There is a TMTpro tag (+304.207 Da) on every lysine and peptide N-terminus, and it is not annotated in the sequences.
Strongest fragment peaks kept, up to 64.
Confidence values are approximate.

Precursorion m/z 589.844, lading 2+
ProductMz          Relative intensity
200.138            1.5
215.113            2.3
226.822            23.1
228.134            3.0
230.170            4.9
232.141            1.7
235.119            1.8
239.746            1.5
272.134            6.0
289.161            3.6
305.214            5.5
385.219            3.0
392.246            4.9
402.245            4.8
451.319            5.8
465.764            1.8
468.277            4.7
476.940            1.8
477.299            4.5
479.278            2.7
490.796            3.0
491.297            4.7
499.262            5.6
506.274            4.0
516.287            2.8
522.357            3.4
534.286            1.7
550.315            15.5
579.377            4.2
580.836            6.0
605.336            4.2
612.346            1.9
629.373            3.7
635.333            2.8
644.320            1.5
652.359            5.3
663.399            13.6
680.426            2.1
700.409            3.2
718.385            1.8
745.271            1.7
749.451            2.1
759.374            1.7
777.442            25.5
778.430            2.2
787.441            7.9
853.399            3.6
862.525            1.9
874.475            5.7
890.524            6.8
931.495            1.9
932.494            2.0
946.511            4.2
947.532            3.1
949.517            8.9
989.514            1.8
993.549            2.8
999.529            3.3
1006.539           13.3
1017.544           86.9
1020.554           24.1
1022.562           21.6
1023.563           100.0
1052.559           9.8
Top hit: SSALNIGGR (very strong, 99%)
Modified residues: only the fixed ones
Molecular formula: C43[13C]7H88N14[15N]2O16
Bond coverage: 7 of 8
Protein match: Outer membrane protein beta-barrel domain-containing protein (Bd3340, Q6MI35)
Location: 38-46
Protein's organism: Bdellovibrio bacteriovorus
Peptide ends: one end was not made by the enzyme
Order taken from the database: G8-R9
Assignments: 215.113 is y2-17; 228.134 is int. IGG; 232.141 is y2; 272.134 is y3-17; 289.161 is y3; 305.214 is whole tag; 385.219 is y4-17; 392.246 is b1; 402.245 is y4; 479.278 is b2; 499.262 is y5-17; 516.287 is y5; 550.315 is b3; 580.836 is parent-18^2; 612.346 is y6-17; 629.373 is y6; 663.399 is b4; 700.409 is y7; 749.451 is a5; 777.442 is b5; 787.441 is y8; 862.525 is a6; 890.524 is b6

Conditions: Protease: trypsin. What were the spectra measured on? Orbitrap Fusion Lumos.